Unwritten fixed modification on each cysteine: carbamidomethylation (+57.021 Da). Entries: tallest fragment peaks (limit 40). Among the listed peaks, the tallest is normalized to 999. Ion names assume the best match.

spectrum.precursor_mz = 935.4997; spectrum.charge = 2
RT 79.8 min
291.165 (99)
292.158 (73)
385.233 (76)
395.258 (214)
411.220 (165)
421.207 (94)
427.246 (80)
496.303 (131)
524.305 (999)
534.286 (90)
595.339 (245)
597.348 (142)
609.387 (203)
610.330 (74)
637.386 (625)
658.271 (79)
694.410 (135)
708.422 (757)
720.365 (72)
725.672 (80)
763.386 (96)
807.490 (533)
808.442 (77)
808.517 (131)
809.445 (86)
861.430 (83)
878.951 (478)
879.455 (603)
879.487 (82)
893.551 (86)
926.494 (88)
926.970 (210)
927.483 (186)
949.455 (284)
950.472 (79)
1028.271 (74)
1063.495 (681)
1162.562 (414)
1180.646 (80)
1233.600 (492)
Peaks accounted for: b5 524.305, b7 708.422, y9 1063.495, b6 637.386, y16++ 13C 879.455, b8 807.490, y11 1233.600, y16++ 878.951, y10 1162.562, y8 949.455, int. PIAEIA 595.339, b4 395.258, a6 609.387, int. PIAE 411.220, y3 291.165, p-H2O++ 926.494
Best hit: IPIAEIAVNWTEIEGSK (confidence 0.99)
PTMs: none
Chemical formula: C85H136N20O27
Mass error: -1.9 ppm
Matched intensity: 74%
Cleavages seen: 8 of 16
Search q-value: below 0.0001
From protein: Dolichyl-phosphate beta-glucosyltransferase (ALG5, Q9Y673)
Residues: 273-289
Species: Homo sapiens
Measured neutral mass: 1868.985 Da
Residues whose order the peaks leave open: P2-A4, W10-E14, G15-K17

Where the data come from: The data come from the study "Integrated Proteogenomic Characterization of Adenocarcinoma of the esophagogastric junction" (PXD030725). organism=Homo sapiens. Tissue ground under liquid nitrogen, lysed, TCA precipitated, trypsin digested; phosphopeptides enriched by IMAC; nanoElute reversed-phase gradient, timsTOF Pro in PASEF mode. Digestion of the proteins employed trypsin.